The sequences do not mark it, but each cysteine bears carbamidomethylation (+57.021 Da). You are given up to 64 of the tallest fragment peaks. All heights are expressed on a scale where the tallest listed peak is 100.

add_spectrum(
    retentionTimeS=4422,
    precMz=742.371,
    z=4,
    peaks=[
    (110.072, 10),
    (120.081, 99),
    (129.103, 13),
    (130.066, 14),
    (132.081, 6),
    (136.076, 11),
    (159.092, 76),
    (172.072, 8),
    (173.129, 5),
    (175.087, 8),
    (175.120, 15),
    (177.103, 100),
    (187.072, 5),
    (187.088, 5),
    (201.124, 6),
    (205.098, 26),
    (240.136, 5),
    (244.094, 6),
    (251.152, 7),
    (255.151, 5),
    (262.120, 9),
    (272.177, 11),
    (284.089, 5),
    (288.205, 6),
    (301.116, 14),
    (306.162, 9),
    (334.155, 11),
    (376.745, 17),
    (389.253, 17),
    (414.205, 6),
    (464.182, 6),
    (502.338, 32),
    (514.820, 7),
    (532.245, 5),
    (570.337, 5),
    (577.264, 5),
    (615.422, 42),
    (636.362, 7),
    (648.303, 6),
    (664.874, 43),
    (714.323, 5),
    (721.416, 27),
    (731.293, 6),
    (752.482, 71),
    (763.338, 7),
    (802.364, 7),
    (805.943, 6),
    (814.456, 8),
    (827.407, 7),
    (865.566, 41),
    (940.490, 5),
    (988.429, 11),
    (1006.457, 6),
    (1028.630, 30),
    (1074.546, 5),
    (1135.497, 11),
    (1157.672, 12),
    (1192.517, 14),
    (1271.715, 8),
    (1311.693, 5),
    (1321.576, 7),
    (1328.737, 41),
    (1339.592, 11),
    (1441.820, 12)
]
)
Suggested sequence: GFGSLDDKGEGEFWLGNEYLHLLTLR
Estimated confidence: 0.99
Molecular formula: C136H200N34O41 | Calculated mass: 2965.4610 Da | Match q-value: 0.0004 | From protein: Fibrinogen alpha chain (FGA, A0A6J2DLB9) | Organism: Zalophus californianus | Residues the ladder does not order: G1-F2, S4-D6, D7-E10
Interpreted peaks:
immonium H	110.072
immonium F	120.081
immonium Y	136.076
immonium W	159.092
GN internal	172.072
SL-CO internal	173.129
y1	175.120
a2	177.103
GE internal	187.072
b2-H2O	187.088
SL internal	201.124
b2	205.098
NE internal	244.094
LH internal	251.152
b3	262.120
y2	288.205
GNE internal	301.116
FW-CO internal	306.162
FW internal	334.155
y6(2+)	376.745
y3	389.253
GNEY internal	464.182
y4	502.338
y8(2+)	514.820
b11(2+)	532.245
y9-H2O(2+)	570.337
b6	577.264
y5	615.422
y10(2+)	636.362
y11(2+)	664.874
y12(2+)	721.416
y6	752.482
b14(2+)	763.338
y13-NH3(2+)	805.943
y13(2+)	814.456
y7	865.566
b10	1006.457
y8	1028.630
y9	1157.672
b12	1192.517
y10	1271.715
b13-H2O	1321.576
y11	1328.737
b13	1339.592
y12	1441.820

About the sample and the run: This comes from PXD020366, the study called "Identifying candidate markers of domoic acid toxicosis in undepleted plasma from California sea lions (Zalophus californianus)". The sample was prepared from Zalophus californianus. Conditions of this sample: material: plasma, undepleted. Cleaved with trypsin. Spectrometer: Orbitrap Fusion Lumos.